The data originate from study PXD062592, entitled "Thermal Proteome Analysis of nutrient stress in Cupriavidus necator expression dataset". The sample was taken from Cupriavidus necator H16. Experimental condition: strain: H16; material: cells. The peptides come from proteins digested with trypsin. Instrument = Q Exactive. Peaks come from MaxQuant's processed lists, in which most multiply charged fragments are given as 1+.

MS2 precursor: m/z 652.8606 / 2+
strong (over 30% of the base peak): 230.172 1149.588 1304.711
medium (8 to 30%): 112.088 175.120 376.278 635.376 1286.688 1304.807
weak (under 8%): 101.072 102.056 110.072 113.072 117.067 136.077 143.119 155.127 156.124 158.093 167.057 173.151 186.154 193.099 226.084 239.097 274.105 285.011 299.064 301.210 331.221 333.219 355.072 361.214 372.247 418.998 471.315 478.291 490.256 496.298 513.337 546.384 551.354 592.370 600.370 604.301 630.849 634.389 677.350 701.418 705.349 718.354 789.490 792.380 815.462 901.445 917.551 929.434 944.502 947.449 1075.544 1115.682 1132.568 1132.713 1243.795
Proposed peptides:
1. [+229.1629]-MENTSHK[+229.1629] - 0.90
Bond coverage: 6 of 6
From protein: Response regulator, OmpR-family (ompR, Q0KBM3)
Location: 1-7
Protein's organism: Cupriavidus necator
Residues the ladder does not order: none
Marked peaks: 376.278 (y1 +K[+229.1629]) | 513.337 (y2 +H) | 600.370 (y3 +S) | 701.418 (y4 +T) | 815.462 (y5 +N) | 944.502 (y6 +E) | 361.214 (b1 +[+229.1629]-M) | 490.256 (b2 +E) | 604.301 (b3 +N) | 705.349 (b4 +T) | 792.380 (b5 +S) | 929.434 (b6 +H) | 333.219 (a1) | 677.350 (a4) | 901.445 (a6) | 1304.711 (prec) | 102.056 (imm. E) | 110.072 (imm. H) | 230.172 (intact tag)